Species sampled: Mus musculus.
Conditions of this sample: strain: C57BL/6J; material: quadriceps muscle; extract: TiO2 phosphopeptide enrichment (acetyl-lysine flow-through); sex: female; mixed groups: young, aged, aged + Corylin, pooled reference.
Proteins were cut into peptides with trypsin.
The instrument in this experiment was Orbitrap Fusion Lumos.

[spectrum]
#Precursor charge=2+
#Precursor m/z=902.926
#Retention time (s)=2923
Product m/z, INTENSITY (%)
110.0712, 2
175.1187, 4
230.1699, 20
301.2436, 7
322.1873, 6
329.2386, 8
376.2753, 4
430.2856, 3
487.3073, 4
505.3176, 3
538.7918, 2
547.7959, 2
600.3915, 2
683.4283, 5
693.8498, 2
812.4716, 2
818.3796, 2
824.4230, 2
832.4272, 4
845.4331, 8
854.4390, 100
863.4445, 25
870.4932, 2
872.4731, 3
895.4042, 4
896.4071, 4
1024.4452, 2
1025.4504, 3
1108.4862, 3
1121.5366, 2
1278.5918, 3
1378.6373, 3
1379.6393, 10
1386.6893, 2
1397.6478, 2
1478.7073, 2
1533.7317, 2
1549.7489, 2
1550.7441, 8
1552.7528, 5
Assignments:
* 175.1187 = y1
* 322.1873 = y2
* 895.4042 = y7
* 1024.4452 = y8
* 329.2386 = b1
* 430.2856 = b2
* 487.3073 = b3
* 600.3915 = b4
* 1378.6373 = y12-H3PO4
* 683.4283 = b5-H3PO4
* 812.4716 = b6-H3PO4
* 301.2436 = a1
* 110.0712 = H immonium
* 230.1699 = tag ion
* 896.4071 = y7 M+1
Peptide call: (tmt)-VTGLT(ph)EGHSYEFR (very strong)
Modified residues: a TMT 6/10/11-plex tag on the N-terminus and phosphorylation on T5; Molecular formula: C74[13C]4H119N19[15N]O27P; Matched intensity: 28%; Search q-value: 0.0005; Order not shown by the fragments: G7-E11